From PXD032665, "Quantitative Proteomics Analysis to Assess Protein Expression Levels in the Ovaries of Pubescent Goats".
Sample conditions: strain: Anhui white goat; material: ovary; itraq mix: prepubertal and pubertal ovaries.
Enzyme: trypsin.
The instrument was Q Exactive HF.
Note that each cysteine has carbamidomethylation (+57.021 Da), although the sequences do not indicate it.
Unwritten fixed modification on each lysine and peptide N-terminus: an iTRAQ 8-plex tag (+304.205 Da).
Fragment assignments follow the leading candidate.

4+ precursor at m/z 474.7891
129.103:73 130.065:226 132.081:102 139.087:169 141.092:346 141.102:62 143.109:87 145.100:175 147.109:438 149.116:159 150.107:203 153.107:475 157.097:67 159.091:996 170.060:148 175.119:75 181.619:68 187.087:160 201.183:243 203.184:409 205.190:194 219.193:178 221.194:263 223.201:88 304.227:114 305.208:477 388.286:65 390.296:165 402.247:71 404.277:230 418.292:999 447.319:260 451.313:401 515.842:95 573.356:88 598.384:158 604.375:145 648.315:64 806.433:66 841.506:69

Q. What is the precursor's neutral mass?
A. Multiplying (m/z − 1.00728) by 4 gives a neutral mass of 1895.127 Da.

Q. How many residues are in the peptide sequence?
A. Peptide length = 7 residues.

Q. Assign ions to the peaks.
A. y1 +K (451.313); y2 +F (598.384); y3++ +K (515.842); y4++ +D (573.356); b1 +I (418.292); b2 +W (604.375); a1 (390.296); Imm-W (159.091); tag ion (305.208)

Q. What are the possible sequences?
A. IWFDKFK
Certainty: near certain

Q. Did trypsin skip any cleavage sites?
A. 1 missed, following K5.

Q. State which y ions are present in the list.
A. y1, y2, y3 and y4.

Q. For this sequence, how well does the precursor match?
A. Error -8.6 ppm vs. calculated m/z 474.7932.

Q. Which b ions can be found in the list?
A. b1 and b2.